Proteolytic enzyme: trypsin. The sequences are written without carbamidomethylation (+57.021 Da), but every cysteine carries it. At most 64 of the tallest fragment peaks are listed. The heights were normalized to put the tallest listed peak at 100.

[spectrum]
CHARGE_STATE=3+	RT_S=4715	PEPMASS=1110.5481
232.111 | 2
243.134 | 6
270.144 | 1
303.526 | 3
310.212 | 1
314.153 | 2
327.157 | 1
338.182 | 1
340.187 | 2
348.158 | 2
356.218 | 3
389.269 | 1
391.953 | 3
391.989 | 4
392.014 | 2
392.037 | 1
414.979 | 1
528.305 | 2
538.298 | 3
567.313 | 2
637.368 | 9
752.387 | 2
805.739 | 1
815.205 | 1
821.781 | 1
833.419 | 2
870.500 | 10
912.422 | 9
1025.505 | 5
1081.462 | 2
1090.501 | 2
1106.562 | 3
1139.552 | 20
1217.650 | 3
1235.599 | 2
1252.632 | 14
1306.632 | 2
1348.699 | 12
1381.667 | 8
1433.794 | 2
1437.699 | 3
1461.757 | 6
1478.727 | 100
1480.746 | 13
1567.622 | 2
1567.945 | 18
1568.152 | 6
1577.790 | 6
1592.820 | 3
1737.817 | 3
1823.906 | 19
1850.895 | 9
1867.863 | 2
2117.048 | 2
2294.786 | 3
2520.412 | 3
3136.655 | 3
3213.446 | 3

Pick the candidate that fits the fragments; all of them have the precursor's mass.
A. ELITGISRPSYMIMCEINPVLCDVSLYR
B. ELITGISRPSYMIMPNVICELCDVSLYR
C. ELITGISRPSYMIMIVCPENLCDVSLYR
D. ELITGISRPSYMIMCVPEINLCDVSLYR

D, peptide ELITGISRPSYMIMCVPEINLCDVSLYR. Counting the matched b and y ions gives 15 for A, 14 for B, 15 for C and 19 for D.

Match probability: 99%
Interpreted peaks:
y12	1478.727
y9	1139.552
y10	1252.632
b12	1348.699
b8	870.500
y5	637.368
y7	912.422
y11	1381.667
b13	1461.757
y13	1577.790
b2	243.134
y8	1025.505
y14	1737.817
b3	356.218
b11	1217.650
y4	538.298
b14	1592.820
y10-17	1235.599
int PEI	340.187
int PEINL	567.313
int PSY	348.158
y6	752.387
y2	338.182